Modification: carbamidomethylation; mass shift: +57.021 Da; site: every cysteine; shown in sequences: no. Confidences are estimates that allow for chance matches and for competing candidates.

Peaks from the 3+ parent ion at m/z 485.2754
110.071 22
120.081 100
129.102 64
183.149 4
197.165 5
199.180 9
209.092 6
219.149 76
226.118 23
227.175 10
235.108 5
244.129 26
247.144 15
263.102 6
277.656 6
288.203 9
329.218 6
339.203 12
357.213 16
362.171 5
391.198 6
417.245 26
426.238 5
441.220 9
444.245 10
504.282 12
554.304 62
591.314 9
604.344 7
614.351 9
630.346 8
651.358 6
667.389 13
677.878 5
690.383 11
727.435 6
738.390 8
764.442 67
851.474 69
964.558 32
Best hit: VFDKLSPLHERI, 99%
Modifications: none
Chemical formula: C67H108N18O18
Calculated monoisotopic mass: 1452.8089 Da
Backbone bonds with an ion: 10 of 11
Organism: Homo sapiens
Neutral mass: 1452.804 Da
Stretches of unproven order: R11-I12
What each peak is: imm. H at 110.07 | imm. F at 120.08 | a2+ at 219.15 | int FD-CO at 235.11 | int DK at 244.13 | b2+ at 247.14 | int FD at 263.10 | y4++ at 277.66 | y2+ at 288.20 | int KLS at 329.22 | int DKL at 357.21 | b3+ at 362.17 | int FDK at 391.20 | y3+ at 417.25 | y7++ at 426.24 | int DKLS at 444.25 | int FDKL at 504.28 | y4+ at 554.30 | y10++ at 604.34 | y5+ at 667.39 | y11++ at 677.88 | b6+ at 690.38 | y6+ at 764.44 | y7+ at 851.47 | y8+ at 964.56

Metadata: The origin of the sample is Homo sapiens. Sample conditions: clinical group: histologically normal; time: adult; material: B cells; extract: basic reversed-phase peptide fractionation; method: basic reversed-phase fractionation, LTQ Orbitrap Velos; fraction: 14. Fragmentation mode: HCD.